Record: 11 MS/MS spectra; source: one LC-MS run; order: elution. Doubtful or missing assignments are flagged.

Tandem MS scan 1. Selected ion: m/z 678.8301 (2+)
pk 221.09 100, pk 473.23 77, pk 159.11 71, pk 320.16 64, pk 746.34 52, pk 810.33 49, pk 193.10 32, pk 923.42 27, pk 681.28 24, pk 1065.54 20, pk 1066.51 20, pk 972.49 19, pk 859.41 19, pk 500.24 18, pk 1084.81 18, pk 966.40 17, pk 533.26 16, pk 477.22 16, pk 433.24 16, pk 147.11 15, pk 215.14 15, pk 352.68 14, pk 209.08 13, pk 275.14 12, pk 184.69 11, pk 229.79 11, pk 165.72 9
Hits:
#1 GYVLIEGM(ox)NTDK with an M+1 precursor - high
Fragment matches:
221.09 → b2+
320.16 → b3+
810.33 → y7+
193.10 → a2+
923.42 → y8+
681.28 → y6+
972.49 → y9-CH4SO+
859.41 → y8-CH4SO+
477.22 → y4+
433.24 → b4+
147.11 → y1+

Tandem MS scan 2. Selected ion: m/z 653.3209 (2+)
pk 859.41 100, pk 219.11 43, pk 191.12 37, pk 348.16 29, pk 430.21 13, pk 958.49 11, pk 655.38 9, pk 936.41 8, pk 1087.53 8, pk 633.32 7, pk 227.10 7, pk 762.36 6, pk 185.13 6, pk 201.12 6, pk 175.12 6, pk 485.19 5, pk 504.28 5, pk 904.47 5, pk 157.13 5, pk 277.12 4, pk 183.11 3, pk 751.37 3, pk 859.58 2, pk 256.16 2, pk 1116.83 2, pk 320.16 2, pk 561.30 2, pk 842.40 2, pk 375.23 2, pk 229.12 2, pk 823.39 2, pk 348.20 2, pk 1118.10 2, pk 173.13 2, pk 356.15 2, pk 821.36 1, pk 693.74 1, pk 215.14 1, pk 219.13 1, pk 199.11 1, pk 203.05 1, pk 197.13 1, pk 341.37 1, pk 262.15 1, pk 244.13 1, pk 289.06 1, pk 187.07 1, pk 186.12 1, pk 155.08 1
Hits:
#1 AFEVPEEE(me)VSR - low
Fragment matches:
859.41 → y7+
219.11 → b2+
191.12 → a2+
348.16 → b3+
430.21 → y7++
958.49 → y8+
1087.53 → y9+
633.32 → y5+
227.10 → internal-PE
762.36 → y6+
201.12 → internal-EV-CO
175.12 → y1+
504.28 → y4+
277.12 → internal-FE
320.16 → a3+
842.40 → y7-NH3+
229.12 → internal-EV
356.15 → internal-PEE
199.11 → internal-PE-CO
197.13 → internal-VP
262.15 → y2+

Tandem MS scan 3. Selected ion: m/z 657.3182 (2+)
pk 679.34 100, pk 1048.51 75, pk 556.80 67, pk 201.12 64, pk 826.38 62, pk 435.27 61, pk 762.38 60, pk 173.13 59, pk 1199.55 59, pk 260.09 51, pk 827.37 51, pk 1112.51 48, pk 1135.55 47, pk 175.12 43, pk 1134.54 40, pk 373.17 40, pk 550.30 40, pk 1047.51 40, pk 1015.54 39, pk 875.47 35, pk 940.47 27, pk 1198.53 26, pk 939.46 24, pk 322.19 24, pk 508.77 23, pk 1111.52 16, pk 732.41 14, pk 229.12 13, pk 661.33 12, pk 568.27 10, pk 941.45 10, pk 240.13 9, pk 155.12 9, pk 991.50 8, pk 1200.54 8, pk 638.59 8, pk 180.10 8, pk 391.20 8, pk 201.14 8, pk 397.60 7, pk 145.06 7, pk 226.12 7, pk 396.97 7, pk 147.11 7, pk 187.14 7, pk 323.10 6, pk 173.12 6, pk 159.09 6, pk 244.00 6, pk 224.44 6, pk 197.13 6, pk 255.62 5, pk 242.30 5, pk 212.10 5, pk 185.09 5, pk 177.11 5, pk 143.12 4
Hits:
#1 LSGDLM(ox)EDLFR with an M+2 precursor - high
Fragment matches:
679.34 → y5+
1048.51 → y9-CH4SO+ isotope
201.12 → b2+
826.38 → y6+
435.27 → y3+
173.13 → a2+
260.09 → internal-SGD
1112.51 → y9+ isotope
1135.55 → y10-CH4SO+ isotope
175.12 → y1+
1134.54 → y10-CH4SO+
373.17 → b4+
550.30 → y4+
1047.51 → y9-CH4SO+
875.47 → y7-CH4SO+
940.47 → y7+ isotope
1198.53 → y10+
939.46 → y7+
322.19 → y2+
1111.52 → y9+
229.12 → internal-DL
661.33 → y5-H2O+
240.13 → b3-H2O+
145.06 → internal-SG

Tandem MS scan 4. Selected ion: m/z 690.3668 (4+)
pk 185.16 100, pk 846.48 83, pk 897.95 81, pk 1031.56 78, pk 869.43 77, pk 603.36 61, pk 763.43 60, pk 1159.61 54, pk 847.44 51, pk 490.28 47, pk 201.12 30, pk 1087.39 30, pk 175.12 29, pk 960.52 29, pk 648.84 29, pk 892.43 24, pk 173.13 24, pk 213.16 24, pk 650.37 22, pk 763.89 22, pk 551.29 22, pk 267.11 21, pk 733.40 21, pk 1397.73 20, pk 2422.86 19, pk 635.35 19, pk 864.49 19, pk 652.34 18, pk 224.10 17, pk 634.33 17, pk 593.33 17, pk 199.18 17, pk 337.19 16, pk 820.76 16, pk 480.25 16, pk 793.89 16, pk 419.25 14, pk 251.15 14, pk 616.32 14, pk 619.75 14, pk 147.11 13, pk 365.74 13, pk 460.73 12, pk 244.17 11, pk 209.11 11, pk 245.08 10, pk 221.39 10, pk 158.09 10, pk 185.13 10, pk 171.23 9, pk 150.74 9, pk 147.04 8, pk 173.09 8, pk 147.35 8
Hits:
#1 IVATHAGITVGPDGATHQALEDIAIMR with an M+1 precursor - high
Fragment matches:
185.16 → a2+
846.48 → b9-H2O+
897.95 → y17++
1031.56 → y9+
869.43 → y16++
603.36 → y5+
1159.61 → y10+
847.44 → y7+
490.28 → y4+
201.12 → internal-TV
175.12 → y1+
960.52 → y8+
648.84 → y11++
173.13 → internal-TV-CO
213.16 → b2+
650.37 → b7+
1397.73 → y12+
864.49 → b9+
593.33 → b6+
419.25 → y3+
209.11 → internal-HA
245.08 → internal-ED
158.09 → y1-NH3+
185.13 → internal-AL
173.09 → internal-AT

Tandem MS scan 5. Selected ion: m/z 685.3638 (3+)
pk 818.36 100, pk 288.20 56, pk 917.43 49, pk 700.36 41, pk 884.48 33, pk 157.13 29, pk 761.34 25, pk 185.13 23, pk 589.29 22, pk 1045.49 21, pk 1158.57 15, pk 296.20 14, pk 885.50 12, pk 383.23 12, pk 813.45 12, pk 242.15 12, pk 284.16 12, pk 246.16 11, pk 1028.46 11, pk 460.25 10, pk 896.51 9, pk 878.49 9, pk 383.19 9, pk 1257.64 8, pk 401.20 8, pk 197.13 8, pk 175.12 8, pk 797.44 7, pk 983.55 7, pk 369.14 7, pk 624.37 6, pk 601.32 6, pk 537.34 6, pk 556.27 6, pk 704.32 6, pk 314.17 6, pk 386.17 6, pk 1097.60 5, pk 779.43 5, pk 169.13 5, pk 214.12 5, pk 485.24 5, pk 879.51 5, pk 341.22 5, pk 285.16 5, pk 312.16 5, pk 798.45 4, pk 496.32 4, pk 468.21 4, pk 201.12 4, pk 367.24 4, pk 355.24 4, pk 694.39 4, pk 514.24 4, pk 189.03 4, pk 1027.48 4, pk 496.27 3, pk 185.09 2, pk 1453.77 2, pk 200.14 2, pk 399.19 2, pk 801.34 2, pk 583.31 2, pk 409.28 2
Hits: no reliable match

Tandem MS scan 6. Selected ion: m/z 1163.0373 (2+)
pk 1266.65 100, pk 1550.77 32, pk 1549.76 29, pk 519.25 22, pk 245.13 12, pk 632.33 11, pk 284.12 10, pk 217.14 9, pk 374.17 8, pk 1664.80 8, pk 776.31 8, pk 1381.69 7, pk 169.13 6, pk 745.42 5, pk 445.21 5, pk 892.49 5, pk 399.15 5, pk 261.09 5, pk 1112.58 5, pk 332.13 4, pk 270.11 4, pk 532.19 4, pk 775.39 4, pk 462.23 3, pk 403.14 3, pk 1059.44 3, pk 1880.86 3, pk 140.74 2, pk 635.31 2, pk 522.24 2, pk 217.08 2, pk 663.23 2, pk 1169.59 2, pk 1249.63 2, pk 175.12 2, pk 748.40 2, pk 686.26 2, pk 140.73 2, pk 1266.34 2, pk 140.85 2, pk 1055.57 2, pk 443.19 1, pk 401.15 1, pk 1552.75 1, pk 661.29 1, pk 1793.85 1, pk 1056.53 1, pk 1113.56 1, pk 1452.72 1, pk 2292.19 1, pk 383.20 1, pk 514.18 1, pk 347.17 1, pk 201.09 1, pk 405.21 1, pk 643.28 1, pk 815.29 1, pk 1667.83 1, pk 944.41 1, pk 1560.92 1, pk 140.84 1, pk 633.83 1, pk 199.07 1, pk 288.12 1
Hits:
#1 LMEAGED(me)PSDPGGYFLIGGTER - low
#2 LMEAGE(me)DPSDPGGYFLIGGTER - very low
Fragment matches, assuming the first:
1266.65 → y12+
519.25 → y5+
245.13 → b2+
632.33 → y6+
217.14 → a2+
374.17 → b3+
1381.69 → y13+
745.42 → y7+
445.21 → b4+
892.49 → y8+
261.09 → internal-ME
1112.58 → y10+
332.13 → internal-MEA
270.11 → internal-DPG
462.23 → y4+
1059.44 → b10+
1880.86 → y18+
635.31 → internal-PGGYFL
522.24 → internal-PGGYF
1169.59 → y11+
1249.63 → y12-NH3+
175.12 → y1+
201.09 → internal-EA
405.21 → y3+
944.41 → b9+
633.83 → y12++
288.12 → internal-GTE

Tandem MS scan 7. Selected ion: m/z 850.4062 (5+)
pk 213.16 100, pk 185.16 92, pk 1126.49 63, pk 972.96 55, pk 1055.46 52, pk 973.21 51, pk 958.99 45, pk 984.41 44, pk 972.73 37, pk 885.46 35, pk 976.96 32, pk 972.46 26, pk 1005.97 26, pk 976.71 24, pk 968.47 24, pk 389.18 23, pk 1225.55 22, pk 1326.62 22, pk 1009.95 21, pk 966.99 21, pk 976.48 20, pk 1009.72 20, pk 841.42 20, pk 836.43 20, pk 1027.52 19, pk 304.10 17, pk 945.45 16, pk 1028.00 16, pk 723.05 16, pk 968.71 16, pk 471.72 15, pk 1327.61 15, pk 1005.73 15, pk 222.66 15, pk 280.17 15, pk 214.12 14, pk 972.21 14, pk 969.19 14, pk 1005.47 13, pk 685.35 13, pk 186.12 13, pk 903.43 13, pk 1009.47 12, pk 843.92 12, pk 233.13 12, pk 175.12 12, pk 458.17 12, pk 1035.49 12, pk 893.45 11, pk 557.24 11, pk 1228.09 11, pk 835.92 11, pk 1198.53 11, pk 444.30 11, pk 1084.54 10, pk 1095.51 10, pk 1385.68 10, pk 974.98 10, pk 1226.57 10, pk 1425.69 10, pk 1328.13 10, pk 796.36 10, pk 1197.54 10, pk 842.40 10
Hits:
#1 VLMPYQLSHTDMYAEADDLHFVNNAAIQQAWDDIRR with an M+1 precursor - medium
#2 VLMPYQ(deam)LSHTDMYAEADDLHFVNNAAIQQAWDDIRR - very low
Fragment matches, assuming the first:
213.16 → b2+
185.16 → a2+
958.99 → y16++
885.46 → y15++
389.18 → internal-PYQ
836.43 → y14++ isotope
1027.52 → y17++
723.05 → y18+++
222.66 → y3++
280.17 → y4++
685.35 → y17+++
175.12 → y1+
835.92 → y14++
444.30 → y3+

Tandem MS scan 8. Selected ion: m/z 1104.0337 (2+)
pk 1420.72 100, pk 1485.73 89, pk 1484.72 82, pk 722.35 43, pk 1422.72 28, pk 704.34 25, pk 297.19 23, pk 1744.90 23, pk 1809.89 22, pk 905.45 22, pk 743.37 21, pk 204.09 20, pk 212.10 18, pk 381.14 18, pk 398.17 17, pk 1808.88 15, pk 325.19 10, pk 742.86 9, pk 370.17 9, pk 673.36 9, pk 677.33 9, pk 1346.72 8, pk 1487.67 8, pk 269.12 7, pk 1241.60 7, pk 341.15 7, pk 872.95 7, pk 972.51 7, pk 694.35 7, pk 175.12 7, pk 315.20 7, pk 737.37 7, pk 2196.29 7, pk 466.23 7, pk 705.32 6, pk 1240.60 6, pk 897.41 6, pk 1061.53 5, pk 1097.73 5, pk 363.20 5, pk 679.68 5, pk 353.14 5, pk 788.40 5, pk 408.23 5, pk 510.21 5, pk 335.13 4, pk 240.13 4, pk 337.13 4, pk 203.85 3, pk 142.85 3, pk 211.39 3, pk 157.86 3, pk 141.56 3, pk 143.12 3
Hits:
#1 GPNEPGGIPFGFLADM(ox)VQSTR with an M+1 precursor - fairly high
Fragment matches:
1420.72 → y13-CH4SO+
1485.73 → y13+ isotope
1484.72 → y13+
722.35 → b8+
704.34 → b8-H2O+
1744.90 → y17-CH4SO+
743.37 → y13++ isotope
212.10 → internal-PGG
381.14 → b4-NH3+
398.17 → b4+
325.19 → internal-PGGI
742.86 → y13++
370.17 → a4+
673.36 → y6-CH4SO+
269.12 → b3+
1241.60 → y11+ isotope
341.15 → internal-PNE
972.51 → y9-CH4SO+
694.35 → a8+
175.12 → y1+
737.37 → y6+
705.32 → b8-NH3+
1240.60 → y11+
363.20 → y3+

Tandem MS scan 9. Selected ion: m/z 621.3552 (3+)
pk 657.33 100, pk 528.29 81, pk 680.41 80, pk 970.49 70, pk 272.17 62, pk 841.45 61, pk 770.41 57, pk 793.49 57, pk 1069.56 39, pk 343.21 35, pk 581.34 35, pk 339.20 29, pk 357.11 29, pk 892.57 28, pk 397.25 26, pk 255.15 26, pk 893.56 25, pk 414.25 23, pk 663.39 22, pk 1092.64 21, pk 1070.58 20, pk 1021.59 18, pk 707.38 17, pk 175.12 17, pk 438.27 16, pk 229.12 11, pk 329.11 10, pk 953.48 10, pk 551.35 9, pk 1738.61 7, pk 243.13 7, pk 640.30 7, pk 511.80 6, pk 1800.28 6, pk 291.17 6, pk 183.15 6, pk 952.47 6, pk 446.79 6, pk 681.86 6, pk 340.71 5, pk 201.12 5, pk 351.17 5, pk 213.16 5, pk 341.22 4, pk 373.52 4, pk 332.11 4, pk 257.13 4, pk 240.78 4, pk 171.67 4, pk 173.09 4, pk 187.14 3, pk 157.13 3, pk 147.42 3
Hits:
#1 K(me)NPVQVLVEALENAAPR - fairly high
Fragment matches:
657.33 → y6+
528.29 → y5+
680.41 → b6+
970.49 → y9+
272.17 → y2+
841.45 → y8+
770.41 → y7+
793.49 → b7+
1069.56 → y10+
343.21 → y3+
581.34 → b5+
892.57 → b8+
397.25 → b7++
255.15 → y2-NH3+
414.25 → y4+
663.39 → b6-NH3+
1092.64 → b10+
1021.59 → b9+
175.12 → y1+
438.27 → b8-NH3++
229.12 → internal-VE
953.48 → y9-NH3+
243.13 → internal-LE
640.30 → y6-NH3+
291.17 → b5++
446.79 → b8++
340.71 → b6++
201.12 → internal-VE-CO
213.16 → internal-VL
341.22 → internal-QVL

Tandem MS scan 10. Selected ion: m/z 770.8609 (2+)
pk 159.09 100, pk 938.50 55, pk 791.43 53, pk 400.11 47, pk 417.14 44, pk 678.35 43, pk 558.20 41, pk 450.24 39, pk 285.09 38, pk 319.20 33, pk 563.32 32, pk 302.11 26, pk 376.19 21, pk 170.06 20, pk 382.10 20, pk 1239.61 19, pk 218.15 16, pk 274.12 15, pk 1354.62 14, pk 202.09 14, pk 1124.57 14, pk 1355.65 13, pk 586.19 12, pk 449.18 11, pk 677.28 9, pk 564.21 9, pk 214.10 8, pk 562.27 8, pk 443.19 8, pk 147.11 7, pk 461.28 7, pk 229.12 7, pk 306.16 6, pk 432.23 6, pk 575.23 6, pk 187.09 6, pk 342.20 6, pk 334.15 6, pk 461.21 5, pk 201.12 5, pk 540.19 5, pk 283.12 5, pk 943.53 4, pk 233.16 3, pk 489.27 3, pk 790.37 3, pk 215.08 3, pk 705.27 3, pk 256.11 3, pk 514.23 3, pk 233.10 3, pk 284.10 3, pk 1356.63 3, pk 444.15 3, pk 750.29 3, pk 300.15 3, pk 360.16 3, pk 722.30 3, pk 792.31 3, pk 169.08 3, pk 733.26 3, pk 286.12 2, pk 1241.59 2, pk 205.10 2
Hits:
#1 WDDWFIDIMTAK - high
Fragment matches:
159.09 → imm W
938.50 → y8+
791.43 → y7+
417.14 → b3+
678.35 → y6+
450.24 → y4+
319.20 → y3+
563.32 → y5+
302.11 → b2+
376.19 → internal-FID
1239.61 → y10+
218.15 → y2+
274.12 → a2+
1354.62 → y11+
1124.57 → y9+
449.18 → internal-DWF
564.21 → internal-DDWF
562.27 → internal-DWFI
147.11 → y1+
229.12 → internal-ID
306.16 → internal-WF-CO
432.23 → y4-H2O+
342.20 → internal-IDI
334.15 → internal-WF
461.21 → internal-DIMT
201.12 → y2-NH3+
489.27 → internal-FIDI
215.08 → internal-MT-H2O
233.10 → internal-MT
284.10 → b2-H2O+
750.29 → b5+
360.16 → internal-DIM
722.30 → a5+

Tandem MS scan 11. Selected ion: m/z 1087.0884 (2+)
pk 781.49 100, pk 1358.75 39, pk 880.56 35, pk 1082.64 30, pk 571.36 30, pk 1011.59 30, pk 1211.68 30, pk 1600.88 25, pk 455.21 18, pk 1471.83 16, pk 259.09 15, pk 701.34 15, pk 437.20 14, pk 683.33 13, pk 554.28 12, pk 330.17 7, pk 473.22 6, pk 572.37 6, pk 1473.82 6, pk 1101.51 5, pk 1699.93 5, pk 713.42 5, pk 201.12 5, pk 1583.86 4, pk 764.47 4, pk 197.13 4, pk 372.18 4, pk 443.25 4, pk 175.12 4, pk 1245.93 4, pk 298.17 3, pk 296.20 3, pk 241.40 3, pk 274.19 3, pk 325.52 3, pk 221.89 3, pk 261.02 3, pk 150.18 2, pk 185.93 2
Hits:
#1 EEITVELFEAMVPIPVTVR with an M+1 precursor - high
Fragment matches:
781.49 → y7+
1358.75 → y12+
880.56 → y8+
1082.64 → y10+
571.36 → y5+
1011.59 → y9+
1211.68 → y11+
1600.88 → y14+
455.21 → b4-H2O+
1471.83 → y13+
259.09 → b2+
701.34 → b6+
683.33 → b6-H2O+
554.28 → b5-H2O+
330.17 → internal-TVE
473.22 → b4+
1699.93 → y15+
201.12 → internal-TV
1583.86 → y14-NH3+
764.47 → y7-NH3+
197.13 → internal-VP
372.18 → b3+
443.25 → internal-EITV
175.12 → y1+
298.17 → internal-PVT
274.19 → y2+

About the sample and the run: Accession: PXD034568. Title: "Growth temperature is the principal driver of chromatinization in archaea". Sample details: organism: Methanomassiliicoccus luminyensis; strain: DSM 25720; material: cells; extract: whole cell extract; time: 10 days growth. Digestion enzyme: trypsin. The peptide ions were fragmented by HCD; the mass spectrometer was Q Exactive.